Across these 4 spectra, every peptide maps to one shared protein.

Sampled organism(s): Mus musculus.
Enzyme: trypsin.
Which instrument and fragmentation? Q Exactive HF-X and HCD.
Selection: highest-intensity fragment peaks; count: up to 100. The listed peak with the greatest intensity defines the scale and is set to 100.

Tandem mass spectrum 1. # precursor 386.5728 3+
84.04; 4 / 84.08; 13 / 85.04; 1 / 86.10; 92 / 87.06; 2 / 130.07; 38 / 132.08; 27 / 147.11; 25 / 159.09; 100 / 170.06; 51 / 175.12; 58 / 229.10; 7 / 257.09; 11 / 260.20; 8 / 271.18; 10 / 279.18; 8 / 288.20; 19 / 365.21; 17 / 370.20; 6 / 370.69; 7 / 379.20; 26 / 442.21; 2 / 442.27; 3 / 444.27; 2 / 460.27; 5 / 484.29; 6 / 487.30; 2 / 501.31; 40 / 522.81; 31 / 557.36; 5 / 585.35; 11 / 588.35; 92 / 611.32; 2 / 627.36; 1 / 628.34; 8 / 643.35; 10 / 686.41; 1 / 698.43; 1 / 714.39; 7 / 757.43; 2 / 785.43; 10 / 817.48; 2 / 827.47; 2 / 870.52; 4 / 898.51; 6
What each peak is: immonium E-H2O = 84.04; immonium K-NH3 = 84.08; immonium L/I = 86.10; y1 = 147.11; y2 = 260.20; y4-H2O = 442.27; y4 = 460.27; y8++ = 487.30; y9++ = 522.81; a5 = 557.36; b5 = 585.35; b6 = 698.43; y7 = 817.48; b7 = 827.47; a8 = 870.52; b8 = 898.51
Potential peptides:
1) IARPFIEALK [99%]

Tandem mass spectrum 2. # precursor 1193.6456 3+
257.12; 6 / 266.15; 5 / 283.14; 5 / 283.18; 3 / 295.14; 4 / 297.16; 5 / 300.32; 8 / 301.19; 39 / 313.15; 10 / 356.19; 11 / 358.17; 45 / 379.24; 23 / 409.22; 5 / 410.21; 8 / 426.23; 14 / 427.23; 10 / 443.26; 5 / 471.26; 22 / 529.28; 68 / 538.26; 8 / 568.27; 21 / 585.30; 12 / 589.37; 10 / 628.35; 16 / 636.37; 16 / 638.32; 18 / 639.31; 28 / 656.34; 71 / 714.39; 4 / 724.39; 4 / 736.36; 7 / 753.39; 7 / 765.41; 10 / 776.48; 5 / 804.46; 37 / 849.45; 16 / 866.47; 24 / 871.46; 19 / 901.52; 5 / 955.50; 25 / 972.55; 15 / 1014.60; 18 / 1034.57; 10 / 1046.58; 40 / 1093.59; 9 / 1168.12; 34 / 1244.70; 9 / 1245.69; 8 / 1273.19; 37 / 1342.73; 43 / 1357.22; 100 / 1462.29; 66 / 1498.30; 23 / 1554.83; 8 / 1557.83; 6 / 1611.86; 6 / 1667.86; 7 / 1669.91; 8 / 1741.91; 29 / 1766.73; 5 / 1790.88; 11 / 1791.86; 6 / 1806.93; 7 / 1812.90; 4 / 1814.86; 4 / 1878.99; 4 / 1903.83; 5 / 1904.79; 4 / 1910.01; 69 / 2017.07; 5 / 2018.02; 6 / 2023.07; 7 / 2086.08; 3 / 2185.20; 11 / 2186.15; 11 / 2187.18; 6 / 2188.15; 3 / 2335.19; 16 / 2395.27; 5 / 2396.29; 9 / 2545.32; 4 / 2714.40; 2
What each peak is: internal QQ = 257.12; internal PAP = 266.15; internal NAP = 283.14; y3-H2O = 283.18; internal PSQ-H2O = 295.14; internal QPA = 297.16; y3 = 301.19; internal PSQ = 313.15; internal QLN = 356.19; b3 = 358.17; internal APIP = 379.24; internal LPSQ = 426.23; internal QLNA = 427.23; a4 = 443.26; b4 = 471.26; y5 = 529.28; b5-NH3 = 568.27; b5 = 585.30; internal PIPAPL = 589.37; y6 = 628.35; internal PLPSQL = 636.37; b6-H2O = 638.32; b6-NH3 = 639.31; b6 = 656.34; b7-NH3 = 736.36; b7 = 753.39; y7 = 765.41; b8-NH3 = 849.45; b8 = 866.47; y17++ = 871.46; y19++ = 955.50; b10 = 1034.57; y10 = 1046.58; y23++ = 1168.12; b12 = 1244.70; y12 = 1245.69; y25++ = 1273.19; y13 = 1342.73; y27++ = 1357.22; y29++ = 1462.29; y31++ = 1554.83; y15 = 1557.83; b16 = 1669.91; y17 = 1741.91; y19 = 1910.01; y20 = 2023.07; y23 = 2335.19
Potential peptides:
1) TQQLNAPIPAPLPSQLPAPSSQPAQPALHVPMPGK [99%]

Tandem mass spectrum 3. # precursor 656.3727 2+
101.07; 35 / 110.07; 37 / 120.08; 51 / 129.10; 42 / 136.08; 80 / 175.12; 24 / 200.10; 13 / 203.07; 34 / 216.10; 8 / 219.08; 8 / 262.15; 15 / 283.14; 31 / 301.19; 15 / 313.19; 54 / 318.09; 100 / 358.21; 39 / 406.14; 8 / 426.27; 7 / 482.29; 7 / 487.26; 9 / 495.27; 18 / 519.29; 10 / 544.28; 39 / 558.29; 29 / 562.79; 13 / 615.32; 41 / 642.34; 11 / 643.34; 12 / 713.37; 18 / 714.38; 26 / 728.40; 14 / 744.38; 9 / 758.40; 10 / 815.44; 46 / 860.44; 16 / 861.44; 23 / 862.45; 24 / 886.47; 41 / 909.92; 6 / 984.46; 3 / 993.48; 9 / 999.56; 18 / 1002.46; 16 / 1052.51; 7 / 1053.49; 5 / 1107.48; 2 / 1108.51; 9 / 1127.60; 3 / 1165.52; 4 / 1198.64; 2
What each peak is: immonium Q = 101.07; y1 = 175.12; y2 = 262.15; b3 = 313.19; b4 = 426.27; y4 = 487.26; y5 = 544.28; y6 = 615.32; y7 = 728.40; y8 = 815.44; y9 = 886.47; y10 = 999.56
Potential peptides:
1) IAQLASIAGPQSR [99%]
Probable co-eluting peptide: SDDMFAFHGPGK (2+), giving b2 = 203.07; y3 = 301.19; b3 = 318.09; y4 = 358.21; y5 = 495.27; y6 = 642.34; y7 = 713.37; y8 = 860.44

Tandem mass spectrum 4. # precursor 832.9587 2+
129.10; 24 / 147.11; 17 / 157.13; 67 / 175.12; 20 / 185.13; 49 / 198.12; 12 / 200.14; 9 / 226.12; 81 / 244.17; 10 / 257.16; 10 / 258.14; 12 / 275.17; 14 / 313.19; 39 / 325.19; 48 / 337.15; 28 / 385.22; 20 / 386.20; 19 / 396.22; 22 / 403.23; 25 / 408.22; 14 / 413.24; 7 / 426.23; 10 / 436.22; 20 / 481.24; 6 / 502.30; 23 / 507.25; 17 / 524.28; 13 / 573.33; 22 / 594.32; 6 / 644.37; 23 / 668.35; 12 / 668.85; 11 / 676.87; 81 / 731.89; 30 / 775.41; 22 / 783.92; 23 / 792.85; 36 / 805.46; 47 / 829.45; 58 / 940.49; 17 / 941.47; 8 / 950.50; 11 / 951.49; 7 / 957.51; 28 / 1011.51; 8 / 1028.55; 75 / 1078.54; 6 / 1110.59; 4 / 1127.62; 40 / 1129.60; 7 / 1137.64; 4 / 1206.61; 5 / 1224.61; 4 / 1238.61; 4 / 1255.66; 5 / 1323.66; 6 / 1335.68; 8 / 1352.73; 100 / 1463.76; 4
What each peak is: y1-H2O = 129.10; y1 = 147.11; a2 = 157.13; b2 = 185.13; internal QP-CO = 198.12; internal QP = 226.12; y2-H2O = 257.16; y2-NH3 = 258.14; y2 = 275.17; b3 = 313.19; internal PQV = 325.19; y3-H2O = 385.22; y3-NH3 = 386.20; internal PQVA = 396.22; y3 = 403.23; y4 = 502.30; internal PQVAQ = 524.28; y5 = 573.33; y6 = 644.37; y13-NH3++ = 668.35; y13++ = 676.87; y8 = 829.45; y9-NH3 = 940.49; y9 = 957.51; y10-NH3 = 1011.51; y10 = 1028.55; y11-NH3 = 1110.59; y11 = 1127.62; y12 = 1255.66; y13 = 1352.73; y14-NH3 = 1463.76
Potential peptides:
1) AIQPQVAQGQAAVQQK [99%]

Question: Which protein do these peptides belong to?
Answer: E1A-binding protein p400 (Ep400, Q8CHI8).